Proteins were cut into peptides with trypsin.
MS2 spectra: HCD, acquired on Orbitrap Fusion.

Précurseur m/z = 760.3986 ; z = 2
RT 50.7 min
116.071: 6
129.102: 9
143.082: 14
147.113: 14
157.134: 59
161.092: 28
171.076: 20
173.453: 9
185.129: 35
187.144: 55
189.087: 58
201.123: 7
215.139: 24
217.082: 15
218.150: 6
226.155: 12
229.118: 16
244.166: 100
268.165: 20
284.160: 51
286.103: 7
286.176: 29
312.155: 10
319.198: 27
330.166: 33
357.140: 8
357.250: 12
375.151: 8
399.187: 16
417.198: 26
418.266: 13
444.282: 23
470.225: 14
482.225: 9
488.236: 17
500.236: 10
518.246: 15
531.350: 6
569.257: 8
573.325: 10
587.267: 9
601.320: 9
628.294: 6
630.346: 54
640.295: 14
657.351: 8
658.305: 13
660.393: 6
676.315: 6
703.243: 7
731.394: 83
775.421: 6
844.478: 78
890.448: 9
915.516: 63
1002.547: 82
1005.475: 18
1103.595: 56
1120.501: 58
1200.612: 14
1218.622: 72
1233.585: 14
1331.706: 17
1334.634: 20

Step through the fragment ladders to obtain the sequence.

Precursor at m/z 760.3986 and 2+, hence neutral mass 1518.783 Da.

Reading from the C-terminal end, the y series starts at water plus a proton (19.018):
y1 147.113: +128.095 = K
y2 244.166: +97.053 = P
y3 357.250: +113.084 = L/I
y4 444.282: +87.032 = S
y5 573.325: +129.043 = E
y6 630.346: +57.021 = G
y7 731.394: +101.048 = T
y8 844.478: +113.084 = L/I
y9 915.516: +71.038 = A
y10 1002.547: +87.031 = S
y11 1103.595: +101.048 = T
y12 1218.622: +115.027 = D
y13 1331.706: +113.084 = L/I
Delta (MH+ - last y): 188.08 = a mass that would fit S + T

The b ladder begins at 1.007 (a proton) and is read from the N-terminus:
b2 189.087: +188.080 = a mass that would fit G + M, or S + T
b4 417.198: +228.111 = a mass that would fit D + L/I, or E + V, or M + P
b5 518.246: +101.048 = T
b7 676.315: +158.069 = a mass that would fit A + S, or G + T
b9 890.448: +214.133 = a mass that would fit L/I + T

Putting the steps together: <188.080>LDTSALTGESLPK. This is not a full sequence. Read L as L or I.

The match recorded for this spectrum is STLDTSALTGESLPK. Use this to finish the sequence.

ST accounts for the 188.080 gap (calc. 188.080).
The peptide's calculated mass is 1518.778 Da.

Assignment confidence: 0.99
Peak identities:
m/z 129.10: y1-H2O
m/z 147.11: y1
m/z 157.13: AL-CO internal
m/z 161.09: a2
m/z 171.08: b2-H2O
m/z 185.13: AL internal
m/z 187.14: TL-CO internal
m/z 189.09: b2
m/z 201.12: SL internal
m/z 215.14: TL internal
m/z 217.08: DT internal
m/z 226.16: y2-H2O
m/z 229.12: LD internal
m/z 244.17: y2
m/z 268.17: ALT-H2O internal
m/z 284.16: b3-H2O
m/z 286.18: ALT internal
m/z 312.16: TLD-H2O internal
m/z 330.17: TLD internal
m/z 357.25: y3
m/z 375.15: DTSA internal
m/z 399.19: b4-H2O
m/z 417.20: b4
m/z 444.28: y4
m/z 500.24: b5-H2O
m/z 518.25: b5
m/z 573.33: y5
m/z 587.27: b6-H2O
m/z 630.35: y6
m/z 657.35: y13-H2O 2+
m/z 658.31: b7-H2O
m/z 676.32: b7
m/z 731.39: y7
m/z 844.48: y8
m/z 890.45: b9
m/z 915.52: y9
m/z 1002.55: y10
m/z 1103.60: y11
m/z 1200.61: y12-H2O
m/z 1218.62: y12
m/z 1331.71: y13